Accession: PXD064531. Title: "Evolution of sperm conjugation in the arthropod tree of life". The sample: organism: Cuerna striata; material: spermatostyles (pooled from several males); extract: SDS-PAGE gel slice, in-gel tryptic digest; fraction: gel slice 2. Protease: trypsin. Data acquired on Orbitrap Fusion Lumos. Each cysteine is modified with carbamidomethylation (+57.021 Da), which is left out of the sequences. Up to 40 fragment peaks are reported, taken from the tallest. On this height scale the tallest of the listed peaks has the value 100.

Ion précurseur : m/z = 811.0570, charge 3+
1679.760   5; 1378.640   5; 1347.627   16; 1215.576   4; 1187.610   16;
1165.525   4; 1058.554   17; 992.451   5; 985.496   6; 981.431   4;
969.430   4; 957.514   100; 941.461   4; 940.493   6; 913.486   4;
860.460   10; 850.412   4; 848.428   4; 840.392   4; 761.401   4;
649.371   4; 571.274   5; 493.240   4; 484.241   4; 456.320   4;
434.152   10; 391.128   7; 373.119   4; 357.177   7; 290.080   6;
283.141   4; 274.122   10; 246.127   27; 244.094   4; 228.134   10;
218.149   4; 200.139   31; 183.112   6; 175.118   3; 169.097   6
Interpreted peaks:
218.149  y2
761.401  y7
848.428  y8
985.496  y9
493.240  y9^2
1215.576  y11
1378.640  y12
1679.760  y15
840.392  y15^2
228.134  b2
357.177  b3
484.241  y9-H2O^2
992.451  b18-NH3^2
200.139  a2
283.141  internal NPA
Possible peptides:
1) NIENPAISDVYTEHSCAVNVAK - good
Mods: only the fixed ones
Cleavages seen: 9 of 21
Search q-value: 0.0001
Order taken from the database: N1-I2, N4-I7, S8-V10, T12-E13, C16-V20, A21-K22
Looks chimeric with: CLCETPPNYLTPR, 2+, precursor 810.88. Ions: y1 175.118, b2 274.122, b3 434.152, y7 860.460, y8 957.514, y9 1058.554, y10 1187.610, y11 1347.627